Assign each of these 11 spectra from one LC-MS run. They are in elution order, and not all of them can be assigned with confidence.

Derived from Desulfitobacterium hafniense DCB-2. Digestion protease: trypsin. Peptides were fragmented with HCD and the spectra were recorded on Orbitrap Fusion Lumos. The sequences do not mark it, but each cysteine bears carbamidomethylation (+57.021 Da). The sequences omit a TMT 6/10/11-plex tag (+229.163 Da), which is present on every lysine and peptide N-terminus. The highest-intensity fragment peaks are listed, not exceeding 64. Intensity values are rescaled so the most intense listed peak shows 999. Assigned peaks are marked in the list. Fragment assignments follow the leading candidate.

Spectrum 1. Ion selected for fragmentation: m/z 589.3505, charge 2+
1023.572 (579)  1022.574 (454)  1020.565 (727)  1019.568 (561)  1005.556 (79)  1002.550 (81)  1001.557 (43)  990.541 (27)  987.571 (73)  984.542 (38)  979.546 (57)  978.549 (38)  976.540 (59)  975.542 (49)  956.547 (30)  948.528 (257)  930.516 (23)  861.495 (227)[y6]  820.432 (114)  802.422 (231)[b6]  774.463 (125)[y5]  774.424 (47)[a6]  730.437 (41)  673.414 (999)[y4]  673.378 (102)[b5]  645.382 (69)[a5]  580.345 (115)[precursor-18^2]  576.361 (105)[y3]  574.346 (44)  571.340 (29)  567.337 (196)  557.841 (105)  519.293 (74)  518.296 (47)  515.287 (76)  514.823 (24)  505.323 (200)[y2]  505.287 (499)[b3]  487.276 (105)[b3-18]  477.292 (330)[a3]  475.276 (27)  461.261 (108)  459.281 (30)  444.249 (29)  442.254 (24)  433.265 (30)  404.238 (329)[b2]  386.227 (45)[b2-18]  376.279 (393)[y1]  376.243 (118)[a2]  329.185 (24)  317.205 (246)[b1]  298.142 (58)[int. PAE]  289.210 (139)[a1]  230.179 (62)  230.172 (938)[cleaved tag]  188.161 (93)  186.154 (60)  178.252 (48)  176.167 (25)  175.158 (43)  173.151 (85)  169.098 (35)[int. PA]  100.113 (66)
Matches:
#1 SSTPAEK: 99%
Modifications: only the fixed ones; Theoretical neutral mass: 1176.6756 Da; From protein: Uncharacterized protein (Dhaf_3720, B8FRH6); Position in protein: 148-154; Organism: Desulfitobacterium hafniense; Observed mass: 1176.686 Da; Order taken from the database: none

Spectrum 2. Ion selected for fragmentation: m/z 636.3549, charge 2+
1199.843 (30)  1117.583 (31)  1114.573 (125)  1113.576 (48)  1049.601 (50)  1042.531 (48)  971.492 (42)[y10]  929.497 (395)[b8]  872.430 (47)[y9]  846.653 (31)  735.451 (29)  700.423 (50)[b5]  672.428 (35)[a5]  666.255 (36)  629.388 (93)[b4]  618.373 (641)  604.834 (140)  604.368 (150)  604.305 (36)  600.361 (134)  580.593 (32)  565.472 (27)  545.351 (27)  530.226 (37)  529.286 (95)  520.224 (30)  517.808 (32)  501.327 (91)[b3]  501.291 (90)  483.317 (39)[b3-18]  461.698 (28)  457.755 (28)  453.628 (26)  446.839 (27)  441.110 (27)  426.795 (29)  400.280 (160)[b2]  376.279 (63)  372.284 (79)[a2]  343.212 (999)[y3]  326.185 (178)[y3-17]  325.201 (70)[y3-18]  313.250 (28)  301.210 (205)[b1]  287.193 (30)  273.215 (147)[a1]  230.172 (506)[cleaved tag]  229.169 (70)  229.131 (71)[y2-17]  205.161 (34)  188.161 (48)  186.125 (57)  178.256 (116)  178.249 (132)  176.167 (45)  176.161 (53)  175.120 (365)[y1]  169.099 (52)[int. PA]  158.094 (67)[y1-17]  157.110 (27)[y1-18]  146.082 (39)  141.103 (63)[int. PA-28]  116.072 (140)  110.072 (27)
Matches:
#1 AVTQAGGDPAR: 99%
Modifications: only the fixed ones; Theoretical neutral mass: 1270.6833 Da; From protein: Urocanate reductase (Dhaf_3960, B8FSI5); Position in protein: 121-131; Organism: Desulfitobacterium hafniense; Observed mass: 1270.695 Da; Order taken from the database: G6-D8, P9-A10

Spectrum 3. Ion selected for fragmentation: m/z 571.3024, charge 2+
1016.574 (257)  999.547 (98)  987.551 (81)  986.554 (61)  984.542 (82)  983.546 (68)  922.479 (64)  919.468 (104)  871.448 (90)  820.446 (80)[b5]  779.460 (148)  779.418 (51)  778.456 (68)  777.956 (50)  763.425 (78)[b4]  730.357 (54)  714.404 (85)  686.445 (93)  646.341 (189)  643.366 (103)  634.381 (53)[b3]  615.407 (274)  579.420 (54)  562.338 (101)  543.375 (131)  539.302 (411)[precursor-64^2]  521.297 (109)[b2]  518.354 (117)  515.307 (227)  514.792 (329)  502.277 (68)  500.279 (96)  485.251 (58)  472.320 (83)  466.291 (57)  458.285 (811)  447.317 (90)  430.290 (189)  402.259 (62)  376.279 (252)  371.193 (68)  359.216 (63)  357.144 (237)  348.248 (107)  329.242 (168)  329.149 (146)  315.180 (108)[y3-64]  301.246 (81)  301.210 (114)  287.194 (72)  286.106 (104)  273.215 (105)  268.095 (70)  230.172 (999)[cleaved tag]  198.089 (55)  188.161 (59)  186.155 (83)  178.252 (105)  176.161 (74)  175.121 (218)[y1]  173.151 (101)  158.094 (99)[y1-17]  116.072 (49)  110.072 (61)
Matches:
#1 TW(+3.99)LEGM(+15.99)R: 40%
Observed mass: 1140.590 Da

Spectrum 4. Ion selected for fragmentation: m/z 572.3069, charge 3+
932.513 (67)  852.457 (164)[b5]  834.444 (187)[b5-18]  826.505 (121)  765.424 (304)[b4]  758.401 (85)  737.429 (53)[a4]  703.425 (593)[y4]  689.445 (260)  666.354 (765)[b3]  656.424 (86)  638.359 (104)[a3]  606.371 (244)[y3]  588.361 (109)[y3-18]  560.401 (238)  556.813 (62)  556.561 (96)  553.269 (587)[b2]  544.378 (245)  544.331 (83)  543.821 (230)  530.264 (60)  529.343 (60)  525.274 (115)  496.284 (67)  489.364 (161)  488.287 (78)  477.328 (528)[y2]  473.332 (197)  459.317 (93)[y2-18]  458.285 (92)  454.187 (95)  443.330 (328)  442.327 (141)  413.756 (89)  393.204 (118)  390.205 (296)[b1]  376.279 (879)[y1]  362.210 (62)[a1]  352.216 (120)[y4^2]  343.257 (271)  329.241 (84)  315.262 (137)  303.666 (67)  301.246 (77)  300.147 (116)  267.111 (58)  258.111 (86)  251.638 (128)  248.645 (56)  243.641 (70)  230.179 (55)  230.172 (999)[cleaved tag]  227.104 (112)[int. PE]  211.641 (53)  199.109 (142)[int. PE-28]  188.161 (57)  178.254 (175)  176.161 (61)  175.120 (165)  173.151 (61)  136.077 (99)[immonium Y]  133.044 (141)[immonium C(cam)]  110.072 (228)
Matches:
#1 CYLVSCPETK: 99%
Modifications: only the fixed ones; Theoretical neutral mass: 1713.8836 Da; From protein: Beta-lactamase domain protein (Dhaf_3607, B8FQT7); Position in protein: 14-23; Organism: Desulfitobacterium hafniense; Observed mass: 1713.899 Da; Order taken from the database: none

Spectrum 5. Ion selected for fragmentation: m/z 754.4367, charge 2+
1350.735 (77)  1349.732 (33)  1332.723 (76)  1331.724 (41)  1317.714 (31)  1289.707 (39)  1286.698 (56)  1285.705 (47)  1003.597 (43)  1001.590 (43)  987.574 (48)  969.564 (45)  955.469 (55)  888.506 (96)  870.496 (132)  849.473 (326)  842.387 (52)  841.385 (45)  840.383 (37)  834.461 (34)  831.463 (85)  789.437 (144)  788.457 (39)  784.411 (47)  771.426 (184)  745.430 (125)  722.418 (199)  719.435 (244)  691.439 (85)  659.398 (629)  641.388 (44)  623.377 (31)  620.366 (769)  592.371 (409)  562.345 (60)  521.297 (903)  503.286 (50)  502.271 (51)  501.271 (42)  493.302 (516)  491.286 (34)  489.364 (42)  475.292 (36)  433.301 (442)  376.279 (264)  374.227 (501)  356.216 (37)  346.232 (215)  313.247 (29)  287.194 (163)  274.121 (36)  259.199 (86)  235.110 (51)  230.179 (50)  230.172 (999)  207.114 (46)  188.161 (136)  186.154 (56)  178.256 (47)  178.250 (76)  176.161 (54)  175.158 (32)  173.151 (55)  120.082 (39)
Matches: unidentified
Observed mass: 1506.859 Da

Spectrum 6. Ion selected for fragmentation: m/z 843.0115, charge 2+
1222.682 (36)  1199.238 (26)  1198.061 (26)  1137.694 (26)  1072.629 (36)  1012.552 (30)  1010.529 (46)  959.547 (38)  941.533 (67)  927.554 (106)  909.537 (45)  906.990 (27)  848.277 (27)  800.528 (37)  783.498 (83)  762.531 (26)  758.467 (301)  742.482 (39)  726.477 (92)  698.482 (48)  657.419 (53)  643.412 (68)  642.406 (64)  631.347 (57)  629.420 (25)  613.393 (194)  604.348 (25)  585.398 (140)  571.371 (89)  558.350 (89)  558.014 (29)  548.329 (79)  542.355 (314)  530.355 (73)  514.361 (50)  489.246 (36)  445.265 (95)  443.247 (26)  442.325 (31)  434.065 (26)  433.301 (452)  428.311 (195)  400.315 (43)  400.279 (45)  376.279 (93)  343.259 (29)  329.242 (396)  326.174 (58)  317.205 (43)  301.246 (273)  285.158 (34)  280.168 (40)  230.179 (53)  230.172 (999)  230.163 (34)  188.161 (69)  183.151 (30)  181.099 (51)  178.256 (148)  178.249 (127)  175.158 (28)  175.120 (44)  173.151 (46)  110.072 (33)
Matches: none found
Observed mass: 1684.008 Da

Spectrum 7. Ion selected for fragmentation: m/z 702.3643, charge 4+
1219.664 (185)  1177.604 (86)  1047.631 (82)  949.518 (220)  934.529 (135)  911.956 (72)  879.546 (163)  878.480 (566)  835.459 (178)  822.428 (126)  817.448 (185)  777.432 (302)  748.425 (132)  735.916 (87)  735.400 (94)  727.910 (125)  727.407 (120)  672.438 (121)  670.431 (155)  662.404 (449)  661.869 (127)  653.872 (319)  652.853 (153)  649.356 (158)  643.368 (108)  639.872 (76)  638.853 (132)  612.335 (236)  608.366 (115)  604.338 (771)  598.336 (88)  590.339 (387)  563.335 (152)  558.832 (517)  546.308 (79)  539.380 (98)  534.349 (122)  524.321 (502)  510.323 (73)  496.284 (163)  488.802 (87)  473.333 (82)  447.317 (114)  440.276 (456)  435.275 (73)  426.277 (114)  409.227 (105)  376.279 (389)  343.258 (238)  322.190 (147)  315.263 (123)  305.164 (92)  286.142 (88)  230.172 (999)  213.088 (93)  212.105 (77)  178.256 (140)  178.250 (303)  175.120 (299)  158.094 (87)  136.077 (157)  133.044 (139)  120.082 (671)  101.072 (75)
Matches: not identified
Observed mass: 2805.428 Da

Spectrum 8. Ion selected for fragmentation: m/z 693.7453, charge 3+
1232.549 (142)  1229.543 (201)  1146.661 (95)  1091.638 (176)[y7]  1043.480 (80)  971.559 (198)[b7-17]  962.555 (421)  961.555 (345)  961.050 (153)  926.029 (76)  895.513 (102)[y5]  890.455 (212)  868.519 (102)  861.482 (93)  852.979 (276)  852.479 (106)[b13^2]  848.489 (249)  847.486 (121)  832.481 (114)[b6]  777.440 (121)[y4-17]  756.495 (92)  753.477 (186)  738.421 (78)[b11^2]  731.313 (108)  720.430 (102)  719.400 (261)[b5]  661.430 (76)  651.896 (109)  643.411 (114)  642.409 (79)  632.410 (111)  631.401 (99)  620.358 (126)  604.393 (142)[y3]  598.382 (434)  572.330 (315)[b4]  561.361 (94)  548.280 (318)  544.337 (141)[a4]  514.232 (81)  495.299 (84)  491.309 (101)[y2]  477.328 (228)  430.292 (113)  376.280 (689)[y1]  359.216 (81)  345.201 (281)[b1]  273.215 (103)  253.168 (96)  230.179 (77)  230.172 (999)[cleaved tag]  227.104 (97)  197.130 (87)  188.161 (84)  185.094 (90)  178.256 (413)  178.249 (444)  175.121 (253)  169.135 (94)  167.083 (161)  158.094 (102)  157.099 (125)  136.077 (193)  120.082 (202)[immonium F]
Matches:
#1 DGGIFLRPVTW(+3.99)IDK: 90%
Modifications: oxidation to kynurenine on W11; Theoretical neutral mass: 2078.1930 Da; From protein: Transcriptional regulator, AbrB family (Dhaf_0598, B8FV18); Position in protein: 36-49; Organism: Desulfitobacterium hafniense; Observed mass: 2078.214 Da; Order taken from the database: G2-I4, P8-V9, T10-W11

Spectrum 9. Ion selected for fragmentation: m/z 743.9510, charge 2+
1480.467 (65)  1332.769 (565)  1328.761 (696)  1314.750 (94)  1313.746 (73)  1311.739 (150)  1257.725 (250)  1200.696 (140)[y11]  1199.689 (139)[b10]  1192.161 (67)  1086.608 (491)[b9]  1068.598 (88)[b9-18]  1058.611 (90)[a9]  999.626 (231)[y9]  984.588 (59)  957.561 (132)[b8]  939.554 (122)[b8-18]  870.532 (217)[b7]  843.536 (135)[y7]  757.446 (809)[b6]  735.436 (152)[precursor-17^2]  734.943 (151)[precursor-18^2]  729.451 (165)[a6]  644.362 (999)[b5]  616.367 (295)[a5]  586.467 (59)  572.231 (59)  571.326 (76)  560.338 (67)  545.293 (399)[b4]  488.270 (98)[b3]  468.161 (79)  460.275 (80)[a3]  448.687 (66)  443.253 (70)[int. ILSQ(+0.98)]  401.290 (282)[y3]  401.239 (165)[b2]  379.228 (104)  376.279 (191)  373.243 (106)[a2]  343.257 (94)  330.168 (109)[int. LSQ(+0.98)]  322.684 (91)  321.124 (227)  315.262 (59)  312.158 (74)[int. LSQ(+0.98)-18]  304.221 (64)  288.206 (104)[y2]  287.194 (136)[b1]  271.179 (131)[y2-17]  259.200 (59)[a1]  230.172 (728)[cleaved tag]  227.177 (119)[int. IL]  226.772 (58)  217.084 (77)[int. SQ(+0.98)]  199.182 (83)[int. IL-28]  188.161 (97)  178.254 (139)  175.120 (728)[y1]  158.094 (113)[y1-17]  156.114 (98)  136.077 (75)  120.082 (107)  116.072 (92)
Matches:
#1 GNSGVILSQ(+0.98)LLR: 99%
Modifications: deamidation on Q9; Theoretical neutral mass: 1485.8718 Da; From protein: Dak phosphatase (Dhaf_3837, B8FS65); Position in protein: 85-96; Organism: Desulfitobacterium hafniense; Observed mass: 1485.887 Da; Order taken from the database: none

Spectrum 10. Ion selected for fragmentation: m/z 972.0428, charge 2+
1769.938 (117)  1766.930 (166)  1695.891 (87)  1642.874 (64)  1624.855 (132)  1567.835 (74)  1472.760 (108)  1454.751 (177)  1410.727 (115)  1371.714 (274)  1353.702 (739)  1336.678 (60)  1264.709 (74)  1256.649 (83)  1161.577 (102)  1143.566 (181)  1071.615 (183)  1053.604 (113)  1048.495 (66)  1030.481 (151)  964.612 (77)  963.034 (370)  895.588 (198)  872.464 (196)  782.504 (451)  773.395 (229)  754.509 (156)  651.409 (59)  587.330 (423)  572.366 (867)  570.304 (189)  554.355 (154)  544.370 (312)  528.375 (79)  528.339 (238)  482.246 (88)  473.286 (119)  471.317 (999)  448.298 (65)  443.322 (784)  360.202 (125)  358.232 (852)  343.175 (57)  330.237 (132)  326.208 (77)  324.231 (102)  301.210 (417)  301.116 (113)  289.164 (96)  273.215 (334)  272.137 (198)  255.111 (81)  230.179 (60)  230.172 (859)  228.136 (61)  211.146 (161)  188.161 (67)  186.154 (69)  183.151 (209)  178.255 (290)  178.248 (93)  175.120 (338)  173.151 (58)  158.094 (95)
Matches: none found
Observed mass: 1942.071 Da

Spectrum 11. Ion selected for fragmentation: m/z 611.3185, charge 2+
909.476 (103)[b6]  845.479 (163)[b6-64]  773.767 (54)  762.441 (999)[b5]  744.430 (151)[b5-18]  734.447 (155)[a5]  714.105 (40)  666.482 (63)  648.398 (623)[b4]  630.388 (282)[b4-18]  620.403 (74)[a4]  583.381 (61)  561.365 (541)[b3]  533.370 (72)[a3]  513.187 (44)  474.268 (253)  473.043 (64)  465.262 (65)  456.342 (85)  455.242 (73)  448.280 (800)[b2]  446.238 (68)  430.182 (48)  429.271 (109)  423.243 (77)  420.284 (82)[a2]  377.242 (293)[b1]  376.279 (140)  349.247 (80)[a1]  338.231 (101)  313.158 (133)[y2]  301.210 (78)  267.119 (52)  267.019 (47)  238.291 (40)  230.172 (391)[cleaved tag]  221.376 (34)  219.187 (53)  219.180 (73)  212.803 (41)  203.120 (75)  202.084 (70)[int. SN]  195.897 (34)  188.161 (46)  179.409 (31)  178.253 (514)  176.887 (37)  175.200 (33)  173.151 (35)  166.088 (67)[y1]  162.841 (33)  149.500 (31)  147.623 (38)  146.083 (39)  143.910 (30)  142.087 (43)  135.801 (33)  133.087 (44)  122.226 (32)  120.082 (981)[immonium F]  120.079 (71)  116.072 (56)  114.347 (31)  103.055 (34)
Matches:
#1 FAISNM(+15.99)FF: 99%
Modifications: oxidation on M6; Theoretical neutral mass: 1220.6103 Da; From protein: Tryptophanase (tnaA, Q24Q61); Position in protein: 123-130; Organism: Desulfitobacterium hafniense; Observed mass: 1220.622 Da; Order taken from the database: none